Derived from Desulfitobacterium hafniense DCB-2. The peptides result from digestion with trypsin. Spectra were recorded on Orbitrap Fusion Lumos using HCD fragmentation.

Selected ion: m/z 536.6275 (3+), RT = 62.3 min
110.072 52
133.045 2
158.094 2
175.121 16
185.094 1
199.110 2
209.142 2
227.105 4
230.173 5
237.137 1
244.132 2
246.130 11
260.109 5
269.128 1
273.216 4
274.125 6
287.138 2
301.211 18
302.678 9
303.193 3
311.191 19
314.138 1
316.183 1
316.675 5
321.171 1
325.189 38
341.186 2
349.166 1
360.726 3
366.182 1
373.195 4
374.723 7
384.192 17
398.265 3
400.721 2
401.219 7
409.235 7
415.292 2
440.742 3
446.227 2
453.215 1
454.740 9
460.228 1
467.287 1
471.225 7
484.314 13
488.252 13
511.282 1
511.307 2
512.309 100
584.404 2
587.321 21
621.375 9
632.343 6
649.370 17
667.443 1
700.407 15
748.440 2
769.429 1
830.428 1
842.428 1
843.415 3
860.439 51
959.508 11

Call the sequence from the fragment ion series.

Charge 3+ and m/z 536.6275 put the neutral mass of the precursor at 1606.861 Da.

y ladder as read from the C-terminus, with water plus a proton (19.018) as the base:
y1 175.121: +156.103 = R
y3 401.219: +226.098 = possibly E + P (order not shown)
y4 488.252: +87.033 = S
y5 587.321: +99.069 = V
y6 700.407: +113.086 = L/I
y7 860.439: +160.032 = C(+57.02)
y8 959.508: +99.069 = V
Last y ion to whole peptide (MH+): 648.36 = a gap (residues unknown)

b ladder from the N-terminus, baseline proton = 1.007:
b1 301.211: +300.204 = A with the terminal +229.16
b2 398.265: +97.054 = P
b3 512.309: +114.044 = N
b4 649.370: +137.061 = H
b5 748.440: +99.070 = V

These singly charged ions give only part of the sequence: [+229.1629]-APNHVC[+57.0215]LVS<gap 226.098>R. Read L as L or I.

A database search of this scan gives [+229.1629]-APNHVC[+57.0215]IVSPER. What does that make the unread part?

226.098 = PE (calculated 226.095)
The peptide's calculated mass is 1606.845 Da.

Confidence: near certain, 99%
Ion assignments: y(1) (175.121), y(3) (401.219), y(4) (488.252), y(5) (587.321), y(6) (700.407), y(7) (860.439), y(8) (959.508), b(1) (301.211), b(2) (398.265), b(3) (512.309), b(4) (649.370), b(4)²⁺ (325.189), b(5) (748.440), b(5)²⁺ (374.723), b(6)²⁺ (454.740), b(7)²⁺ (511.282), y(1)-NH3 (158.094), y(2)-NH3 (287.138), y(3)-NH3 (384.192), y(4)-NH3 (471.225), y(7)-H2O (842.428), y(7)-NH3 (843.415), b(4)-NH3 (632.343), b(4)-H2O²⁺ (316.183), b(4)-NH3²⁺ (316.675), b(6)-NH3²⁺ (446.227), a(1) (273.216), a(3) (484.314), a(4) (621.375), internal-SP (185.094), internal-PE-CO (199.110), internal-HV-CO (209.142), internal-PE (227.105), internal-HV (237.137), internal-C[+57.0215]I-CO (246.130), internal-VC[+57.0215] (260.109), internal-C[+57.0215]I (274.125), internal-SPE (314.138), internal-PNH (349.166), internal-VC[+57.0215]I (373.195), internal-C[+57.0215]IVS (460.228), H immonium (110.072), C(cam) immonium (133.045), tag ion (230.173)